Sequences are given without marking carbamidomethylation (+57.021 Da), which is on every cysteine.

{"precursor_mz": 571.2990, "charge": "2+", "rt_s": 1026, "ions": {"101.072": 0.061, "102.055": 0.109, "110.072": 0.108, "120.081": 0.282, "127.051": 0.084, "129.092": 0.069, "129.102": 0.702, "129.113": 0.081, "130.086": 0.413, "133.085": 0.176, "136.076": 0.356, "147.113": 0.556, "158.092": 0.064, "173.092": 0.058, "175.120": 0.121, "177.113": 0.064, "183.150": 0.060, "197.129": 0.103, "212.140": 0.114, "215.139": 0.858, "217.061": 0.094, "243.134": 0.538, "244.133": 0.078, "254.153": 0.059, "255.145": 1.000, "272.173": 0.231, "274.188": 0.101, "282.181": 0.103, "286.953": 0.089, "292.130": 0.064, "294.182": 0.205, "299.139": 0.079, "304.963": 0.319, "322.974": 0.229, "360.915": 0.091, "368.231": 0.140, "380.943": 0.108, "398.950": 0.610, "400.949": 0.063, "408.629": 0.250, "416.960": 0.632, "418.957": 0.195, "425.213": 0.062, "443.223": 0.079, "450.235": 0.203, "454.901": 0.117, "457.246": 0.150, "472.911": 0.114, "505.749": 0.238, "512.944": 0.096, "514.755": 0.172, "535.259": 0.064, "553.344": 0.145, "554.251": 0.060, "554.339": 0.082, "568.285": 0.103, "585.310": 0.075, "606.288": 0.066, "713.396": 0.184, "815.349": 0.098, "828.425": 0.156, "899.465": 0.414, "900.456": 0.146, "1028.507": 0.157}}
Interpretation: LEADKQYFK
Match confidence: 0.99
Formula: C53H80N12O16 | Monoisotopic mass: 1140.5815 Da | Precursor mass error: +1.7 ppm | Cleavages seen: 8 of 8 | Protein's organism: Anncaliia algerae | Order not shown by the fragments: none
Identified fragments: Q immonium = 101.072, E immonium = 102.055, F immonium = 120.081, y1-H2O = 129.102, y1-NH3 = 130.086, Y immonium = 136.076, y1 = 147.113, a2 = 215.139, b2 = 243.134, y2 = 294.182, internal ADKQ = 443.223, y7++ = 450.235, y3 = 457.246, y8-H2O++ = 505.749, y8++ = 514.755, y4 = 585.310, y5 = 713.396, y6 = 828.425, y7 = 899.465, y8 = 1028.507

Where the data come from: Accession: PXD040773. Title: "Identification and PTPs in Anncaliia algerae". The specimen is from Anncaliia algerae. Sample conditions: material: purified polar tubes from germinated spores; extract: 2.5% SDS extract. Proteins were cut into peptides with trypsin. Which instrument and fragmentation? Q Exactive HF and HCD.